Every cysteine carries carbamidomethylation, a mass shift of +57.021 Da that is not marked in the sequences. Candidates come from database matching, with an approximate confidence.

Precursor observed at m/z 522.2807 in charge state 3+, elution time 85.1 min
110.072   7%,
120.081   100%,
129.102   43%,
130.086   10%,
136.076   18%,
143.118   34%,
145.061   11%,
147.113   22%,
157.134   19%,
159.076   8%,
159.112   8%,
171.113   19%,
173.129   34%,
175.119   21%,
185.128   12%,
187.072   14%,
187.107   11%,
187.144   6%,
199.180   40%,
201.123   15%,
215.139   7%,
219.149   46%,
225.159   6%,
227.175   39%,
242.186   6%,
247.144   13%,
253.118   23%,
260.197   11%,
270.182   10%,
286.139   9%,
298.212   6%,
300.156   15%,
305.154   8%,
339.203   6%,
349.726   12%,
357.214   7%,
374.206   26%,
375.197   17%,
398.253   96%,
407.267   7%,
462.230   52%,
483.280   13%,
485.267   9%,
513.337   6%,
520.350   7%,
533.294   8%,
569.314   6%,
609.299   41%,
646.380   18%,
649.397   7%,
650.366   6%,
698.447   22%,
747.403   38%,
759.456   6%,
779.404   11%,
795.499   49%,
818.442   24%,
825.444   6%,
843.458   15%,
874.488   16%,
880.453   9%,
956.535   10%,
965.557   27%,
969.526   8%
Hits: {"SGEGLKLTGLFSAER": "99%"}
Modifications: none
Calculated monoisotopic mass: 1563.8257 Da
Precursor mass error: -3.4 ppm
Explained intensity: 26%
Bond coverage: 8 of 14
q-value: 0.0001
Stretches of unproven order: S1-G2, E3-L7, A13-E14
Annotated peaks:
imm. F	120.08
b2	145.06
y1	175.12
internal-EGL	300.16
y5++	305.15
y3	375.20
y4	462.23
y5	609.30
y7	779.40
b9-H2O	825.44
b9	843.46
y8	880.45
b10	956.54

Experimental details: The digestion used trypsin.